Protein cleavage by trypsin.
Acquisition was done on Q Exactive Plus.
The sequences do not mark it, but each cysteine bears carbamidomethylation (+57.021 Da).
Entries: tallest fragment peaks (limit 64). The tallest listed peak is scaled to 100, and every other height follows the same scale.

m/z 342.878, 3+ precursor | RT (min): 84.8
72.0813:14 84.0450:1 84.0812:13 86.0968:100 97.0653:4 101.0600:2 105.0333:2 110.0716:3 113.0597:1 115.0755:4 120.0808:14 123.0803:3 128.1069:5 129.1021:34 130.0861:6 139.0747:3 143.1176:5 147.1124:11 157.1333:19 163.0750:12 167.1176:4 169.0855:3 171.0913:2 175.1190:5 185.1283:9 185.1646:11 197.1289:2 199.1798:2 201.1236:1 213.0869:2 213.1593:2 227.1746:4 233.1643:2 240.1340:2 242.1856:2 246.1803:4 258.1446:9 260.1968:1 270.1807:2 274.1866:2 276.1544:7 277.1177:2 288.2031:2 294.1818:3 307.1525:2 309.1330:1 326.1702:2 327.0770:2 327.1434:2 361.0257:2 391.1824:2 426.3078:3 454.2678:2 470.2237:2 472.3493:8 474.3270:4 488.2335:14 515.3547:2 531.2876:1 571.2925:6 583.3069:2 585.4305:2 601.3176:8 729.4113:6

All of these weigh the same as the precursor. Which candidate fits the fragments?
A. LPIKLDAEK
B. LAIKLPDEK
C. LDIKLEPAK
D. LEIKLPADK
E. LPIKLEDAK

It's B: LAIKLPDEK. The number of matched b and y ions is 2 for A, 8 for B, 1 for C, 1 for D and 1 for E.

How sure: 99%
Ions assigned: 84.05 = Imm-E-H2O; 84.08 = Imm-K-NH3; 86.10 = Imm-L/I; 129.10 = y1-H2O; 130.09 = y1-NH3; 147.11 = y1; 157.13 = a2; 167.12 = b2-H2O; 185.13 = b2; 213.09 = internal PD; 242.19 = internal IK; 258.14 = y2-H2O; 276.15 = y2; 326.17 = internal LPD; 391.18 = y3; 426.31 = b4; 454.27 = internal KLPD; 470.22 = y4-H2O; 488.23 = y4; 583.31 = y5-H2O; 601.32 = y5; 729.41 = y6